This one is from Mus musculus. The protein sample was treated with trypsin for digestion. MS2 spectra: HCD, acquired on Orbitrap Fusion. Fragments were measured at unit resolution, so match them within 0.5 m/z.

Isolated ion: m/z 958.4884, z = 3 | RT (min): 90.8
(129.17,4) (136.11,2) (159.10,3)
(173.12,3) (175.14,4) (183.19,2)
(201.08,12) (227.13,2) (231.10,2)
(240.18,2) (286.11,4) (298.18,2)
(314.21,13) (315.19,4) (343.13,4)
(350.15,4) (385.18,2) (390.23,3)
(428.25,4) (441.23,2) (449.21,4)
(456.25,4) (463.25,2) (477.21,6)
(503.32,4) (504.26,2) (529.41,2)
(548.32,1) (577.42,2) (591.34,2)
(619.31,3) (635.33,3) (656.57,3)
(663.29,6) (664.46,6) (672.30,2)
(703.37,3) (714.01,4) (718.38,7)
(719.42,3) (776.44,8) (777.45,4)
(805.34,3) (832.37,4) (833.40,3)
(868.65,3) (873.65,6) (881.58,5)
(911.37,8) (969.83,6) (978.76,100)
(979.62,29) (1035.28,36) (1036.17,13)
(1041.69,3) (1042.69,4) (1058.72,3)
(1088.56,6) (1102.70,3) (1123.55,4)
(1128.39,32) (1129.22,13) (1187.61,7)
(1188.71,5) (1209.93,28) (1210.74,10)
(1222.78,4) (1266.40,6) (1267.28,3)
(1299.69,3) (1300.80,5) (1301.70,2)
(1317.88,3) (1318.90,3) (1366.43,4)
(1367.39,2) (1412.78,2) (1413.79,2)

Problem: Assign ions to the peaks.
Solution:
| m/z | ion |
|---|---|
| 175.14 | y1 +R |
| 503.32 | y4 +QAE |
| 703.37 | y6 +AE |
| 832.37 | y7 +E |
| 1088.56 | y9 +QK |
| 1187.61 | y10 +V |
| 1300.80 | y11 +I |
| 873.65 | y15^2 |
| 978.76 | y17^2 +PL |
| 1035.28 | y18^2 +L |
| 1128.39 | y19^2 +W |
| 1209.93 | y20^2 +Y |
| 1266.40 | y21^2 +I |
| 1317.88 | y22^2 +C |
| 1366.43 | y23^2 +P |
| 240.18 | b3 +AAP |
| 343.13 | b4 +C |
| 456.25 | b5 +I |
| 619.31 | b6 +Y |
| 805.34 | b7 +W |
| 428.25 | a5 |
| 136.11 | Imm-Y |
| 159.10 | Imm-W |
| 833.40 | y7 isotope |
| 1188.71 | y10 isotope |
| 1301.70 | y11 isotope |

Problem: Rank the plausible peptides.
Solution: AAPCIYWLPLTESQIVQKEAEQAER
Confidence in the match: secure

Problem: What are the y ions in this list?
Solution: y1, y4, y6, y7, y9, y10, y11, y15, y17, y18, y19, y20, y21, y22 and y23.